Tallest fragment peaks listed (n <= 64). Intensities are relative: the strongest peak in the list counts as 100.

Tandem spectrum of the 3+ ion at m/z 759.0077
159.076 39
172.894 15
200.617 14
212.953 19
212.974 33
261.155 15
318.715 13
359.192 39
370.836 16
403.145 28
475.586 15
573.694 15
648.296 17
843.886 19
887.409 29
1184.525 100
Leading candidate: SAEDVSTVSSQPDNQFSHPDK - 0.90
Modified residues: none | Calculated monoisotopic mass: 2274.0036 Da | Matched intensity: 60% | Bond coverage: 6 of 20 | Protein match: Synaptotagmin-like protein 2 (SYTL2, A0AAA9SUT7) | Protein's organism: Bos taurus | Order not shown by the fragments: S1-A2, E3-D4, T7-Q11, P12-H18, P19-K21
Labelled peaks:
- 359.192: y3
- 1184.525: y10
- 843.886: y15 2+
- 887.409: y16 2+
- 159.076: b2
- 403.145: b4

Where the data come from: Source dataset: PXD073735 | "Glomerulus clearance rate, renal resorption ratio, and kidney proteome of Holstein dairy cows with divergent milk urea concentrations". Biological source: Bos taurus. The sample: strain: German Holstein; material: kidney cortex and medulla; medium: total mixed ration, 15% crude protein. Protease used: trypsin. Acquisition instrument: Q Exactive HF.